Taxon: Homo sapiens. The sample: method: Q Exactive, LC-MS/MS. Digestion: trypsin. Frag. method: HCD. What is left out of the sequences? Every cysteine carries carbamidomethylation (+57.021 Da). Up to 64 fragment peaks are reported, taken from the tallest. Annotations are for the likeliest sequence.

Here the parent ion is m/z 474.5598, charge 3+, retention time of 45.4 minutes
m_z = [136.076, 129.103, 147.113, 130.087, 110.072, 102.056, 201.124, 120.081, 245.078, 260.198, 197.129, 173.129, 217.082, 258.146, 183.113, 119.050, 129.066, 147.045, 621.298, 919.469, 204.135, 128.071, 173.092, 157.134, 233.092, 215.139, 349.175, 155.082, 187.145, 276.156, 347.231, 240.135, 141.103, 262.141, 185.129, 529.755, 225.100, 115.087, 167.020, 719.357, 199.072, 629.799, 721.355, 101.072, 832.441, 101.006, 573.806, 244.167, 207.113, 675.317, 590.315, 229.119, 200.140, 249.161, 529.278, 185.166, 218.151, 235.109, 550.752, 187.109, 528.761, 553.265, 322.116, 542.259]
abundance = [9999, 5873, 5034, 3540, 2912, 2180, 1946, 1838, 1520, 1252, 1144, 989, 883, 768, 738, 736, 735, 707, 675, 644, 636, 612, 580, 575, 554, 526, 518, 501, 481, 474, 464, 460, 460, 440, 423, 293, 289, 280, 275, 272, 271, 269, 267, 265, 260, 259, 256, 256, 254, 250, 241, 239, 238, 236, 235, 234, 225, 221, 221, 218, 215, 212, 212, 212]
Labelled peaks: 102.056: immonium E, 110.072: immonium H, 129.103: y1-H2O, 130.087: y1-NH3, 136.076: immonium Y, 147.113: y1, 173.129: int(SL-CO), 183.113: int(SL-H2O), 199.072: int(ES-H2O), 201.124: int(SL), 217.082: int(ES), 225.100: int(SH), 260.198: y2, 347.231: y3, 528.761: y9 2+, 590.315: y5, 621.298: y11-NH3 2+, 629.799: y11 2+, 719.357: y6, 832.441: y7, 919.469: y8
Plausible peptides:
1) YN[Deamidated]SHSLENESIK | firm
Modified residues: deamidation on N2 | Calculated monoisotopic mass: 1420.6470 Da | Mass error: +7.4 ppm | Intensity explained: 66% | Protein: Myotubularin (MTM1, Q13496) | Taxon: Homo sapiens | Measured neutral mass: 1420.658 Da | Order taken from the database: N2-S3, N8-E9